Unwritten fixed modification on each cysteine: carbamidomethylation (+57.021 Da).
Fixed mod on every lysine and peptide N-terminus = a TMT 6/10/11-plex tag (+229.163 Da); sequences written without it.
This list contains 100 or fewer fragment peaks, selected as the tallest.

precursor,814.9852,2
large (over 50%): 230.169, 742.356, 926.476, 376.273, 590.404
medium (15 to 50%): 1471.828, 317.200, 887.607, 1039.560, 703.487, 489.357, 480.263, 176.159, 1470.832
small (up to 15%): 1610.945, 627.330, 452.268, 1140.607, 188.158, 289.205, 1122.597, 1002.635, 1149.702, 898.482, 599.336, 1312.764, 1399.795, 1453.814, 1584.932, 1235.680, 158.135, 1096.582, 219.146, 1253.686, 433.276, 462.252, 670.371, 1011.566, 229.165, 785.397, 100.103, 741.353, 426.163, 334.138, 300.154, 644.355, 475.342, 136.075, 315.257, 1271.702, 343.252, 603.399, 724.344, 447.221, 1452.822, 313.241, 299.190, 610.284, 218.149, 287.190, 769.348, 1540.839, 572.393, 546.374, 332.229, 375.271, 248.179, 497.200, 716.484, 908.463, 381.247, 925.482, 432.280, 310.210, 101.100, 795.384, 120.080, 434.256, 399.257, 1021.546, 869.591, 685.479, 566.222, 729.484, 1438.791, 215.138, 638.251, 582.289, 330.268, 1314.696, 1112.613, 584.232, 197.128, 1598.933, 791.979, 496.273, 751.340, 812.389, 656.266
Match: SYFDALITLK
P(correct): 99%
Elemental formula: C72[13C]8H127N13[15N]2O20
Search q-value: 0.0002
Protein: Gelsolin-like domain-containing protein (NEMVEDRAFT_v1g98719, A7RZ87)
Position in protein: 144-153
Taxon: Nematostella vectensis
Observed mass: 1627.956 Da
Residues whose order the peaks leave open: A5-L6
Ions assigned: 376.27 y1, 489.36 y2, 590.40 y3, 703.49 y4, 887.61 y6, 1002.64 y7, 1149.70 y8, 1312.76 y9, 317.20 b1, 480.26 b2, 627.33 b3, 742.36 b4, 926.48 b6, 1039.56 b7, 1140.61 b8, 1253.69 b9, 572.39 y3-H2O, 685.48 y4-H2O, 869.59 y6-H2O, 462.25 b2-H2O, 724.34 b4-H2O, 795.38 b5-H2O, 908.46 b6-H2O, 1021.55 b7-H2O, 1122.60 b8-H2O, 1235.68 b9-H2O, 289.21 a1, 452.27 a2, 599.34 a3, 898.48 a6, 1011.57 a7, 1112.61 a8, 197.13 int IT-H2O, 215.14 int IT, 300.15 int DAL, 334.14 int FDA, 399.26 int ALIT, 426.16 int YFD, 447.22 int FDAL, 497.20 int YFDA, 120.08 imm. F, 136.08 imm. Y, 230.17 whole tag

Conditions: The sample comes from Nematostella vectensis. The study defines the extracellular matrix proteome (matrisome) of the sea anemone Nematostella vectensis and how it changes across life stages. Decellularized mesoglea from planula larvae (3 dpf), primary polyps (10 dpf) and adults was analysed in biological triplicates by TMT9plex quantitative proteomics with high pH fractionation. The sample: material: decellularized mesoglea (extracellular matrix). Enzyme used for proteolysis: trypsin. For these measurements the instrument was Q Exactive.